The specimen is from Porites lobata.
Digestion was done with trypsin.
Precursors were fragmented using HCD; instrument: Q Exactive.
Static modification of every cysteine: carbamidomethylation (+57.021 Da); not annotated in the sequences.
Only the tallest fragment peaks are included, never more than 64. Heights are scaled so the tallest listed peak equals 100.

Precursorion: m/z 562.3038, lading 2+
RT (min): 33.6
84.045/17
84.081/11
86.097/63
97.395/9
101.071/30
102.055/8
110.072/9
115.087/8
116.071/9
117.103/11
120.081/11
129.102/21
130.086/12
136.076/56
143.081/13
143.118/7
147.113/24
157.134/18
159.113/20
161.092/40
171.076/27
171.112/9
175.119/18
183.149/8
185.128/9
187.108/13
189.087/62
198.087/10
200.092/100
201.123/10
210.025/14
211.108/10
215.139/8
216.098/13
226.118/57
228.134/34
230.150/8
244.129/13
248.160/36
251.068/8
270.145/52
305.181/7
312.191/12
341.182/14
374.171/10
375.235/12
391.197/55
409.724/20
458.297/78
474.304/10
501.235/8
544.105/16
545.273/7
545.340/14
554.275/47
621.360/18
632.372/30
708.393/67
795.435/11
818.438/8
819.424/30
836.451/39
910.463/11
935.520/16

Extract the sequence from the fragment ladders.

The precursor at m/z 562.3038 with charge 2+ has a neutral mass of 1122.593 Da.

y series, read from the C-terminus, beginning at water plus a proton (19.018):
y1 147.113: +128.095 = K
y2 248.160: +101.047 = T
y4 458.297: +210.137 = possibly L/I + P
y5 621.360: +163.063 = Y
y6 708.393: +87.033 = S
y7 836.451: +128.058 = Q
y8 935.520: +99.069 = V
Step from the last y ion to MH+: 188.08 = possibly G + M, or S + T

That gives [188.08 Da]VQSY[210.137 Da]TK; these steps do not settle the rest.

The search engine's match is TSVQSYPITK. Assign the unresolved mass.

188.08: TS, 188.080 by calculation
210.137: PI, 210.137 by calculation
Its calculated mass is 1122.592 Da, and the precursor gives 1122.593.

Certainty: 99%
Assignments: 84.045 [imm Q-NH3], 84.081 [imm K-NH3], 86.097 [imm L/I], 101.071 [imm Q], 129.102 [y1-H2O], 130.086 [y1-NH3], 136.076 [imm Y], 147.113 [y1], 159.113 [internal-SV-CO], 161.092 [a2], 171.076 [b2-H2O], 187.108 [internal-SV], 189.087 [b2], 198.087 [internal-QS-H2O], 215.139 [internal-IT], 216.098 [internal-QS], 228.134 [internal-VQ], 230.150 [y2-H2O], 248.160 [y2], 270.145 [b3-H2O], 312.191 [internal-PIT], 409.724 [y7-H2O++], 458.297 [y4], 621.360 [y5], 708.393 [y6], 818.438 [y7-H2O], 819.424 [y7-NH3], 836.451 [y7], 935.520 [y8]